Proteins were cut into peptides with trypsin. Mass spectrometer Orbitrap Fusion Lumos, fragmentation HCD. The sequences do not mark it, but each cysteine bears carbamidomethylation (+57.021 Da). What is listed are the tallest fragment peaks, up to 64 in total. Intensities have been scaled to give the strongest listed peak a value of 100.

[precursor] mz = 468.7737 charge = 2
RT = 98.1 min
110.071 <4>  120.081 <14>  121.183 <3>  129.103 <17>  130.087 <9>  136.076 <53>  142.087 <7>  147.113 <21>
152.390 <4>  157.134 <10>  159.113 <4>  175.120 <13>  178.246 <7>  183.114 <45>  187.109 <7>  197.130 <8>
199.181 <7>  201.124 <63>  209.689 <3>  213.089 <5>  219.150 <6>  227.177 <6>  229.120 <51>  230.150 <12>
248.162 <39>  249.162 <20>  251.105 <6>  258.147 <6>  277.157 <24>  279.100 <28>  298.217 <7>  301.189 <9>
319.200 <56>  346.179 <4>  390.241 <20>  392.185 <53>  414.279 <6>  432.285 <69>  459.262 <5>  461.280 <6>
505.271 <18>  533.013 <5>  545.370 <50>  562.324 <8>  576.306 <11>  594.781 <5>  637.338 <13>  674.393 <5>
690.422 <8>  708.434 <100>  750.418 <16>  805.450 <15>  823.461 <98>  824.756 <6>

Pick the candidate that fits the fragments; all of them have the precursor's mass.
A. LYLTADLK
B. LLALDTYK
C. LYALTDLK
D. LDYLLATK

Selected: D, LDYLLATK.

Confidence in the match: 99%
Explained peaks:
m/z 129.103: y1-H2O
m/z 130.087: y1-NH3
m/z 136.076: Imm-Y
m/z 147.113: y1
m/z 199.181: internal LL-CO
m/z 201.124: a2
m/z 227.177: internal LL
m/z 229.120: b2
m/z 230.150: y2-H2O
m/z 248.162: y2
m/z 249.162: internal YL-CO
m/z 251.105: internal DY-CO
m/z 277.157: internal YL
m/z 279.100: internal DY
m/z 298.217: internal LLA
m/z 301.189: y3-H2O
m/z 319.200: y3
m/z 390.241: internal YLL
m/z 392.185: b3
m/z 432.285: y4
m/z 461.280: internal YLLA
m/z 505.271: b4
m/z 545.370: y5
m/z 690.422: y6-H2O
m/z 708.434: y6
m/z 805.450: y7-H2O
m/z 823.461: y7